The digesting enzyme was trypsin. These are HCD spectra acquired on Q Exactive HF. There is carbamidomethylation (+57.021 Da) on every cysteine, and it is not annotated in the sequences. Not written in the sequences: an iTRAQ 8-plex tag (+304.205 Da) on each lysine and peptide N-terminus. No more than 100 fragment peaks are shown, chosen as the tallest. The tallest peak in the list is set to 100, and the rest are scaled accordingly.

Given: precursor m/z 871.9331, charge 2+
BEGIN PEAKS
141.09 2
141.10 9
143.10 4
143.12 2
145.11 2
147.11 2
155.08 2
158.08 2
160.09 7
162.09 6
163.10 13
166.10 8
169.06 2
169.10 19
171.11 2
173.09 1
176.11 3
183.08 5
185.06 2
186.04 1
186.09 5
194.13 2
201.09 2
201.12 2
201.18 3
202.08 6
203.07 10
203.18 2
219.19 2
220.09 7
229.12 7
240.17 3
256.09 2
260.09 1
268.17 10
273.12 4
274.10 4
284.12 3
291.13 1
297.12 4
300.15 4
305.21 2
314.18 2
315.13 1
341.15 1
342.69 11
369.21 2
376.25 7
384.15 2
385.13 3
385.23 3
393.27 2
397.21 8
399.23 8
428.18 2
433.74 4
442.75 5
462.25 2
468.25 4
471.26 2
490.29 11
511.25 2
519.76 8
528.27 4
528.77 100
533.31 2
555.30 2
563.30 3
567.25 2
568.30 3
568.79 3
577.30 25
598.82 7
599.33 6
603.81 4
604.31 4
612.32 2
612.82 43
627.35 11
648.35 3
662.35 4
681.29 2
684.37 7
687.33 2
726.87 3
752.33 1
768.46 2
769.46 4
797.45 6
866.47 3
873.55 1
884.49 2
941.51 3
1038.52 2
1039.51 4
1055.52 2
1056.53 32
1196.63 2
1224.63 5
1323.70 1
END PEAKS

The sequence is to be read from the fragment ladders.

The precursor is at m/z 871.9331, its charge is 2+, and its neutral mass is 1741.852 Da.

y-ion series, C-terminus onward, starting at 19.018 (water plus a proton):
y2 220.09: +201.07 = possibly N + S (order not shown)
y3 291.13: +71.04 = A
y? 687.33: +396.20 = unidentified residues
From the last y ion to the intact peptide (MH+): 1055.53 = unidentified residues

From a start of one proton (1.007), the b ions read from the N-terminal end:
b1 376.25: +375.24 = A with the terminal +304.21
b2 490.29: +114.04 = N
b3 627.35: +137.06 = H
b4 684.37: +57.02 = G
b5 797.45: +113.08 = L/I
b6 884.49: +87.04 = S
b7 941.51: +57.02 = G
b8 1056.53: +115.02 = D
b10 1224.63: +168.10 = possibly A + P (order not shown)
b11 1323.70: +99.07 = V

b 1323.70 plus y 291.13 differs from the neutral mass plus two protons by 129.04 = E

Reading, N- to C-terminus: ANHGLSGD[168.10 Da]VEA[201.07 Da] (unresolved stretches are given as masses). Each L may be isoleucine.

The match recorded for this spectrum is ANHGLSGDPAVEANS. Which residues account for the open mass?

PA weighs 168.090, for the gap of 168.10.
NS weighs 201.075, for the gap of 201.07.
Calculated mass 1741.854 Da; observed 1741.852 Da.

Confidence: 99%
Assigned peaks:
y2+: 220.09
y3+: 291.13
y7+: 687.33
b1+: 376.25
b2+: 490.29
b3+: 627.35
b4+: 684.37
b5+: 797.45
b6+: 884.49
b7+: 941.51
b7++: 471.26
b8+: 1056.53
b8++: 528.77
b9++: 577.30
b10+: 1224.63
b10++: 612.82
b11+: 1323.70
b11++: 662.35
b12++: 726.87
y2-H2O+: 202.08
y2-NH3+: 203.07
y3-H2O+: 273.12
y3-NH3+: 274.10
b6-H2O+: 866.47
b7-H2O++: 462.25
b8-H2O+: 1038.52
b8-NH3+: 1039.51
b8-H2O++: 519.76
b9-H2O++: 568.30
b9-NH3++: 568.79
b10-H2O++: 603.81
b10-NH3++: 604.31
a5+: 769.46
a10+: 1196.63
internal-PA-CO: 141.10
internal-GL-CO: 143.12
internal-PA: 169.10
internal-GL: 171.11
internal-EA-CO: 173.09
internal-EA-H2O: 183.08
internal-AN: 186.09
internal-EA: 201.09
internal-LS: 201.12
internal-VE: 229.12
internal-SGD: 260.09
internal-PAV: 268.17
internal-DPA: 284.12
internal-EAN-H2O: 297.12
internal-AVE: 300.15
internal-EAN: 315.13
internal-GDPA: 341.15
internal-PAVE: 397.21
internal-PAVEA: 468.25